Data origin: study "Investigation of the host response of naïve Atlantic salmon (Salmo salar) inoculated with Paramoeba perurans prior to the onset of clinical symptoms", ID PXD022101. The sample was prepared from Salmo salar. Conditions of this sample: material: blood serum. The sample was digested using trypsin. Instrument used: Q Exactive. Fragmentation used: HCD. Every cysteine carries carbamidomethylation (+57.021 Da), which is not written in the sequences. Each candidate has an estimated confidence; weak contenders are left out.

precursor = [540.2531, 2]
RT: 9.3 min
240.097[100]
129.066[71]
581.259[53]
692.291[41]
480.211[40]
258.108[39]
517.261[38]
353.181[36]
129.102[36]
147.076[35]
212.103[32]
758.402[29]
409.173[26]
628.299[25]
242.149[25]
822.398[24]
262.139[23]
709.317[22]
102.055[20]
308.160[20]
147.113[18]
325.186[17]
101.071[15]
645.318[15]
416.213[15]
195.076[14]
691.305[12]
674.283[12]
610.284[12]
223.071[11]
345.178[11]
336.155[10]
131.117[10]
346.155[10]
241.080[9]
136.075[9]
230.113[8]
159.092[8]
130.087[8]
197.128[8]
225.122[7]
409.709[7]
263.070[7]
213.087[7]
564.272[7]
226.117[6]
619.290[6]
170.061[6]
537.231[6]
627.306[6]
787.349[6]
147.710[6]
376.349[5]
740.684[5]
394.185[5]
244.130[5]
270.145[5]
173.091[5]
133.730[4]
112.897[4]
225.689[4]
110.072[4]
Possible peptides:
#1 EQLQTAM(+15.99)DK (secure, 99%)
Chemical formula: C43H74N12O18S | Precursor mass error: -4.5 ppm | Share of listed intensity explained: 63% | Bonds covered: 7 of 8 | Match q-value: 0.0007 | Residues the ladder does not order: E1-Q2
Annotated peaks: 101.07 [imm Q], 102.06 [a1], 129.10 [y1-H2O], 130.09 [y1-NH3], 147.11 [y1], 173.09 [int. TA], 230.11 [a2], 240.10 [b2-H2O], 241.08 [b2-NH3], 242.15 [int. QL], 244.13 [y2-H2O], 258.11 [b2], 262.14 [y2], 263.07 [int. M(+15.99)D], 345.18 [y3-CH4SO], 346.16 [y6-H2O++], 353.18 [b3-H2O], 409.17 [y3], 416.21 [y4-CH4SO], 480.21 [y4], 517.26 [y5-CH4SO], 581.26 [y5], 645.32 [y6-CH4SO], 691.31 [y6-H2O], 692.29 [y6-NH3], 709.32 [y6], 758.40 [y7-CH4SO], 822.40 [y7]